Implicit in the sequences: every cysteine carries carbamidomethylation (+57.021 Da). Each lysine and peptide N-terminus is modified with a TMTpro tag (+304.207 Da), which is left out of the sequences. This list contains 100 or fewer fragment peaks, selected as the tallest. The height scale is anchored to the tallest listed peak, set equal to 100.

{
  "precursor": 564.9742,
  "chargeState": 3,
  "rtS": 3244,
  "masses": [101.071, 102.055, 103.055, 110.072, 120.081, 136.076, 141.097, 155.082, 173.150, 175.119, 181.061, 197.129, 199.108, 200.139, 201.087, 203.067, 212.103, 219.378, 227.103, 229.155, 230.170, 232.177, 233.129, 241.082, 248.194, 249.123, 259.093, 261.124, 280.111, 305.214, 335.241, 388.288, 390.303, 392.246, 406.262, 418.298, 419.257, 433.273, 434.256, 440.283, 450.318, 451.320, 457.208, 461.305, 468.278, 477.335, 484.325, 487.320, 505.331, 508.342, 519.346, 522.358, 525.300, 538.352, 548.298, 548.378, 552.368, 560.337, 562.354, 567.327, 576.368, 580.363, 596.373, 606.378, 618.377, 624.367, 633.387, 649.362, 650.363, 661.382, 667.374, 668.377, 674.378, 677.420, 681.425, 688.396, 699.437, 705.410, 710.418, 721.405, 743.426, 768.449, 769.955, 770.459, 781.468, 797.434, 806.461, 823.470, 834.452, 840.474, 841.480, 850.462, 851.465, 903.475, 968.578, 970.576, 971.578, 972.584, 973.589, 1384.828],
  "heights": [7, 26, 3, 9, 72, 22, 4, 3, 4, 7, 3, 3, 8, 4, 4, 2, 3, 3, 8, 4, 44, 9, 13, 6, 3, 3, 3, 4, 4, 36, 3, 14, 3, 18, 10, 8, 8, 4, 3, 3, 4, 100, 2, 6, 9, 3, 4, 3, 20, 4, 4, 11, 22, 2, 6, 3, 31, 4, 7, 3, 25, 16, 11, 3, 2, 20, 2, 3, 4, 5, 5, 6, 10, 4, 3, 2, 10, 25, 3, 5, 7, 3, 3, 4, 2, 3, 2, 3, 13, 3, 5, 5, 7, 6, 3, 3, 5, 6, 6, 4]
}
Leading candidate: SIAEECFTK
Confidence: strong, 85%
Lower-ranked matches: SLAEECFTK [very weak, 10%]
Modifications: only the fixed ones | Precursor error: -2.5 ppm | Intensity explained: 43% | Cleavages seen: 8 of 8 | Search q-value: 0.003 | Precursor neutral mass: 1691.901 Da
Peak annotations for the leading candidate:
ion	m/z
y1	451.320
imm. F	120.081
cleaved tag	305.214
y2	552.368
imm. E	102.055
b3	576.368
b4	705.410
b2	505.331
b1	392.246
b5	834.452
y3	699.437
a4	677.420
a2	477.335
b2-H2O	487.320
y3-H2O	681.425
a3	548.378
a5	806.461

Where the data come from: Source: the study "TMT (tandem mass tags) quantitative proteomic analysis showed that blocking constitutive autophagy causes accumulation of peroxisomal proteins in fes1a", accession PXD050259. Organism: Arabidopsis thaliana. Sample conditions: material: seedlings; medium: MS solid medium. Peptides were generated by digestion with trypsin. MS instrument: Q Exactive HF | fragmentation: HCD.